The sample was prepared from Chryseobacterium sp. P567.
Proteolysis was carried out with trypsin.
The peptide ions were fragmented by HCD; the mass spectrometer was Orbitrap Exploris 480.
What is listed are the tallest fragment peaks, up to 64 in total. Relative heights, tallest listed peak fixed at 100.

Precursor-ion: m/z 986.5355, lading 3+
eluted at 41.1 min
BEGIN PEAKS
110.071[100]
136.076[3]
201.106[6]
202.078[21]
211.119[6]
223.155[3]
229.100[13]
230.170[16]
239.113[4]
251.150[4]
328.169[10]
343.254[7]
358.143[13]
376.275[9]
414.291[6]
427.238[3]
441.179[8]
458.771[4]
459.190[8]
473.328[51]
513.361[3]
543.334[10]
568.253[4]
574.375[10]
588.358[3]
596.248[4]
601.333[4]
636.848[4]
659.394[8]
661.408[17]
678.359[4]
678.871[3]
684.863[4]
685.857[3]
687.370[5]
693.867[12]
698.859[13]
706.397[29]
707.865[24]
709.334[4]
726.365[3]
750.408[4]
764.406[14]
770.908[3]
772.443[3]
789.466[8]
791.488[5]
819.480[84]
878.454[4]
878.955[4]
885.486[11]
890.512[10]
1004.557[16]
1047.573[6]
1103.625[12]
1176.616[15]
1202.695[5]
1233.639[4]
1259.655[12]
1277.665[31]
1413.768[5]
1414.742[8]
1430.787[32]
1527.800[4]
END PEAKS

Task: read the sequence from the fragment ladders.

The precursor ion (m/z 986.5355, charge 3+) has a neutral mass of 2956.585 Da.

y series, C-terminal end first, starting from the mass of water plus a proton (19.018):
y1 376.275: +357.257 = K(+229.16)
y2 473.328: +97.053 = P
y3 574.375: +101.047 = T
y4 661.408: +87.033 = S
y5 789.466: +128.058 = Q
y6 890.512: +101.046 = T
y7 1004.557: +114.045 = N
y8 1103.625: +99.068 = V
y9 1202.695: +99.070 = V
y11 1430.787: +228.092 = possibly D + L/I, or E + V, or M + P, or N + N (order not shown)
From: last y ion; to: whole peptide (MH+); difference: 1526.80 = an unassigned stretch

b series, N-terminal residue first, counted from a proton (1.007):
b1 343.254: +342.247 = L/I with the terminal +229.16
b2 414.291: +71.037 = A
b3 543.334: +129.043 = E
b4 706.397: +163.063 = Y
b5 819.480: +113.083 = L/I
b7 1047.573: +228.093 = possibly D + L/I, or E + V, or M + P, or N + N (order not shown)
b8 1176.616: +129.043 = E
b9 1277.665: +101.049 = T
b11 1527.800: +250.135 = possibly H + L/I (order not shown)

So far the sequence reads [+229.1629]-LAEYL<228.093>ET<250.135><228.092>VVNTQSTPK[+229.1629], with masses in place of the unread parts. Any L could be I.

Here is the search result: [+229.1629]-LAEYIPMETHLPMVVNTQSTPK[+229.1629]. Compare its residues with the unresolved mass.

228.093 = PM (calculated 228.093)
250.135 = HL (calculated 250.143)
228.092 = PM (calculated 228.093)
The whole peptide comes to 2956.581 Da, against 2956.585 measured.

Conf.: 99%
Peak identities:
m/z 376.275: y1
m/z 473.328: y2
m/z 574.375: y3
m/z 661.408: y4
m/z 789.466: y5
m/z 890.512: y6
m/z 1004.557: y7
m/z 1103.625: y8
m/z 1202.695: y9
m/z 1430.787: y11
m/z 772.443: y12++
m/z 343.254: b1
m/z 414.291: b2
m/z 543.334: b3
m/z 706.397: b4
m/z 819.480: b5
m/z 1047.573: b7
m/z 1176.616: b8
m/z 1277.665: b9
m/z 707.865: b10++
m/z 1527.800: b11
m/z 764.406: b11++
m/z 878.454: b13++
m/z 1413.768: y11-NH3
m/z 1259.655: b9-H2O
m/z 698.859: b10-H2O++
m/z 791.488: a5
m/z 201.106: internal-PM-CO
m/z 211.119: internal-TH-CO
m/z 223.155: internal-HL-CO
m/z 229.100: internal-PM
m/z 239.113: internal-TH
m/z 251.150: internal-HL
m/z 328.169: internal-PMV
m/z 358.143: internal-PME
m/z 427.238: internal-PMVV
m/z 459.190: internal-PMET
m/z 596.248: internal-PMETH
m/z 709.334: internal-PMETHL
m/z 110.071: imm. H
m/z 136.076: imm. Y
m/z 230.170: cleaved tag
m/z 878.955: b13++ isotope